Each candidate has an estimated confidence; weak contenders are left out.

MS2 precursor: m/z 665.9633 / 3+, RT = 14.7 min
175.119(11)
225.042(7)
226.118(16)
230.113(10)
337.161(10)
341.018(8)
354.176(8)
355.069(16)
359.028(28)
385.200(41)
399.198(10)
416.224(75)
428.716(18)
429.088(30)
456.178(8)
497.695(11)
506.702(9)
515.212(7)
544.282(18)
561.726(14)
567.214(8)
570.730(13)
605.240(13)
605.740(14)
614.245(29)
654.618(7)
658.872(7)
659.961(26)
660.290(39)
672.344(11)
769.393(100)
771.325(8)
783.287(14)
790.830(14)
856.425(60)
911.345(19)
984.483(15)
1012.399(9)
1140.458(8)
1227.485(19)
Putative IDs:
#1 AQHN[Deamidated]DSEQTQSPQQPGSR (prob. 95%)
Modified residues: deamidation on N4 | Calculated monoisotopic mass: 1994.8678 Da | Matched intensity: 85% | Bond coverage: 11 of 17 | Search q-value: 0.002 | Order not fixed by the main ion series: A1-H3, N4-D5, S6-E7, P15-S17
Ion assignments:
769.393: y7
416.224: y4
856.425: y8
385.200: y7^2+
660.290: prec-NH3^3+
614.245: b11^2+
659.961: prec-H2O^3+
911.345: b8
1227.485: b11
428.716: y8^2+
544.282: y5
226.118: internal PQ
984.483: y9
561.726: b10-H2O^2+
605.740: b11-H2O^2+ isotope
790.830: b14^2+
783.287: b7
570.730: b10^2+
605.240: b11-H2O^2+
175.119: y1
497.695: b9-H2O^2+
672.344: y6
230.113: internal QT
337.161: b3
399.198: y4-NH3
506.702: b9^2+
1012.399: b9
456.178: b8^2+
1140.458: b10
354.176: internal PQQ
567.214: b5

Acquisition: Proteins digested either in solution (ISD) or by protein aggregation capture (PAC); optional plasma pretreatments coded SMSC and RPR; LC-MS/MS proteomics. Digestion protease: trypsin. Fragmented using HCD.